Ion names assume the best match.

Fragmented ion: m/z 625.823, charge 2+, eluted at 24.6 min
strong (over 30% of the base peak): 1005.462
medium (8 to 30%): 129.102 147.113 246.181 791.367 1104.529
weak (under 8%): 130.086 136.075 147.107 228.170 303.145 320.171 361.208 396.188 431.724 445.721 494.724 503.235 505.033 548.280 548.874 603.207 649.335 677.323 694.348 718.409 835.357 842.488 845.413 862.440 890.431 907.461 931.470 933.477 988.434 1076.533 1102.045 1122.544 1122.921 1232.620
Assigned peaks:
- y1, 147.113
- y2, 246.181
- y3, 361.208
- y8, 931.470
- b2, 320.171
- b4, 548.280
- b5, 677.323
- b6, 791.367
- b6++, 396.188
- b7, 890.431
- b7++, 445.721
- b8, 1005.462
- b8++, 503.235
- b9, 1104.529
- y1-H2O, 129.102
- y1-NH3, 130.086
- y2-H2O, 228.170
- b2-NH3, 303.145
- b8-NH3, 988.434
- b8-NH3++, 494.724
- a7, 862.440
- a9, 1076.533
- Imm-Y, 136.075
Top candidate: YRVEENVDVK (confidence 99%)
Mods: none; Elemental formula: C54H87N15O19; Matched intensity: 90%; Bonds covered: 7 of 9; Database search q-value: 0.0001; Species: Staphylococcus aureus; Measured neutral mass: 1249.631 Da; Residues whose order the peaks leave open: Y1-R2, V3-E4

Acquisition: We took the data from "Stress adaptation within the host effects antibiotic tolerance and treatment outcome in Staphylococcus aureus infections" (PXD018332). The specimen is from Staphylococcus aureus. Cleavage enzyme: trypsin. Analysis was carried out on Q Exactive.